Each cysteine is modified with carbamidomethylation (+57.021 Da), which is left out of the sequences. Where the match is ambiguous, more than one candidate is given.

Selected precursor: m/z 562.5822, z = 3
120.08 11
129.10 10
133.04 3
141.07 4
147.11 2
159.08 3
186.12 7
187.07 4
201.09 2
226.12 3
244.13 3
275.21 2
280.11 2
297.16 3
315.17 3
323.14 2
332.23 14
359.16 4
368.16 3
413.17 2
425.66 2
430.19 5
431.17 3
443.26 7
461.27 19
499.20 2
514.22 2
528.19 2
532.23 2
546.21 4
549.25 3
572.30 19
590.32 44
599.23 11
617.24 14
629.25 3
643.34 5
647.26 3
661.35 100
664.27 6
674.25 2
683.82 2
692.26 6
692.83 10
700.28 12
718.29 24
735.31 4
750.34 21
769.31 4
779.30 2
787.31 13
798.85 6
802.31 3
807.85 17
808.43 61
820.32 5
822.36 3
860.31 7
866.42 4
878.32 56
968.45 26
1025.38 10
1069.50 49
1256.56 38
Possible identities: none found
Precursor neutral mass: 1684.725 Da

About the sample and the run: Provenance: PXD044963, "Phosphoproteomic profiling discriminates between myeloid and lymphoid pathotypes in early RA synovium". Source species: Homo sapiens. Sample conditions: material: synovial tissue biopsy; clinical group: rheumatoid arthritis, lymphoid pathotype; treatment: none (treatment-naive); extract: total proteome. Peptides were produced with trypsin as the protease. The mass spectrometer was Q Exactive.